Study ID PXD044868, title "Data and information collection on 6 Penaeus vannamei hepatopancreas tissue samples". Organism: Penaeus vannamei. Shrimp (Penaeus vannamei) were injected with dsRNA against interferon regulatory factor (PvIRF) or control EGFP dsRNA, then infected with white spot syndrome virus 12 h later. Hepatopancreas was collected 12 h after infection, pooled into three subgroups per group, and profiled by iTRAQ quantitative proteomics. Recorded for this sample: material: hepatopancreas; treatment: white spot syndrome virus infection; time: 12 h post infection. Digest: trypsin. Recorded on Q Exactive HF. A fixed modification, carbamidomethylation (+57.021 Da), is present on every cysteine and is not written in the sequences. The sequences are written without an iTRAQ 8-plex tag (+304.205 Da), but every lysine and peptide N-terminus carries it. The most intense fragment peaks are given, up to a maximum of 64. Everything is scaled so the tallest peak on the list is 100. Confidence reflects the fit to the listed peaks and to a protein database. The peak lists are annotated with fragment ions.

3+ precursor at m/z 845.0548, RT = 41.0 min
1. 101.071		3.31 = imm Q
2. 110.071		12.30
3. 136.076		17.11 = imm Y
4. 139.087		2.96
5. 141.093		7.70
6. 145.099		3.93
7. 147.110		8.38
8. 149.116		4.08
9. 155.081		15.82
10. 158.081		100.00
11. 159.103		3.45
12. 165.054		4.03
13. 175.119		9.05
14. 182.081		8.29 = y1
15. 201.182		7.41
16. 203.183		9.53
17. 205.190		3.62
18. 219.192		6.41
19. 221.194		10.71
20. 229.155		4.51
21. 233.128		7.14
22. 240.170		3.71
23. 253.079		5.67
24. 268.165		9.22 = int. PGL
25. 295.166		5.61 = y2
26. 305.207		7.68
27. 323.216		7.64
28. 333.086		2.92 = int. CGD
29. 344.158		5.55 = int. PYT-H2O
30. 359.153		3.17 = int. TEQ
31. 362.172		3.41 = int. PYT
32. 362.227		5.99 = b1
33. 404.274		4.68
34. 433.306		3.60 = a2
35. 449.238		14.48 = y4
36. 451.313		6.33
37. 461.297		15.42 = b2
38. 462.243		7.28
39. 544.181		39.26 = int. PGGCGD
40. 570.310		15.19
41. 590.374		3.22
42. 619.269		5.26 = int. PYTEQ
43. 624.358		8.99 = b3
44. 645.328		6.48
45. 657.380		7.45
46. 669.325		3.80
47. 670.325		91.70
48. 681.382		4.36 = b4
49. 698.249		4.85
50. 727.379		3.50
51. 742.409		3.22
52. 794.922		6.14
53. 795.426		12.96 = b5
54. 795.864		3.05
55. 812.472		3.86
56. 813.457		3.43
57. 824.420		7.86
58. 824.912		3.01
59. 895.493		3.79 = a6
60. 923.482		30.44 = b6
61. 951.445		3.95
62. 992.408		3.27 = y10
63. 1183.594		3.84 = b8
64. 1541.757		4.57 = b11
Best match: GVYGNQPYTEQPGGCGDPGLY, near certain
Modified residues: only the fixed ones | Elemental formula: C104[13C]7H161N28[15N]O37S | Calculated mass: 2532.1534 Da | Error: -4.3 ppm | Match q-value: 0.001 | Cleavage: one end was not made by the enzyme | Residues whose order the peaks leave open: P7-Y8, T9-Q11, P12-D17, P18-G19